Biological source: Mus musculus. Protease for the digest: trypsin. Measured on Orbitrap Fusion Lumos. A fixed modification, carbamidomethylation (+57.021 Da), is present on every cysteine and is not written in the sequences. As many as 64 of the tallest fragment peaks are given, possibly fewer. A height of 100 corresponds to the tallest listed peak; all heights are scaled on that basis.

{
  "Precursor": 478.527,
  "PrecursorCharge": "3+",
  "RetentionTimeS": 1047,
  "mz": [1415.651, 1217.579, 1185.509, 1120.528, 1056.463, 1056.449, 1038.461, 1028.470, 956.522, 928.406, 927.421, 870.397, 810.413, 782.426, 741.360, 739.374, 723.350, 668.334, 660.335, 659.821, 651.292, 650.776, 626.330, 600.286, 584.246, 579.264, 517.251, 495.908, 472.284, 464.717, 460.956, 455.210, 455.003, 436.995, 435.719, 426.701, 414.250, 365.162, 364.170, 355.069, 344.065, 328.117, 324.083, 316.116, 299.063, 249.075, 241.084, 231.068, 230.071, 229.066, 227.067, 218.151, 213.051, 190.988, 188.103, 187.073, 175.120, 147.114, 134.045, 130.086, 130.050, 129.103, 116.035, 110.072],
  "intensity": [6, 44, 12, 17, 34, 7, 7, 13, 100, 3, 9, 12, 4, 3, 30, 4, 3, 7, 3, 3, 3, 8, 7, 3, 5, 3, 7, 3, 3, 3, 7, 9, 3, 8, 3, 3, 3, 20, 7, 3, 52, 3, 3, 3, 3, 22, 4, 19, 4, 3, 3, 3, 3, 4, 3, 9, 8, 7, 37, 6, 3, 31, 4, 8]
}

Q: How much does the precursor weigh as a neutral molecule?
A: 1432.559 Da, i.e. (m/z − 1.00728) × 3.

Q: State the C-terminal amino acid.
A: Aspartate (D).

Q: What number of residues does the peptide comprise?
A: The peptide has 12 residues.

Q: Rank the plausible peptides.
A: KREPDDEGEEDD 99%

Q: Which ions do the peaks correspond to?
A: 134.045 y1, 1056.463 b9, 741.360 b6, 249.075 y2, 1028.470 a9, 1185.509 b10, 870.397 b7, 455.210 b8-H2O²⁺, 927.421 b8, 650.776 b11²⁺, 626.330 b5, 1038.461 b9-H2O, 584.246 b10-H2O²⁺, 116.035 y1-H2O, 414.250 b3, 723.350 b6-H2O, 316.116 internal EGE, 426.701 b7-H2O²⁺, 328.117 internal PDD

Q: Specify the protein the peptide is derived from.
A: Acidic leucine-rich nuclear phosphoprotein 32 family member A (Anp32a, O35381), residues 236 to 247.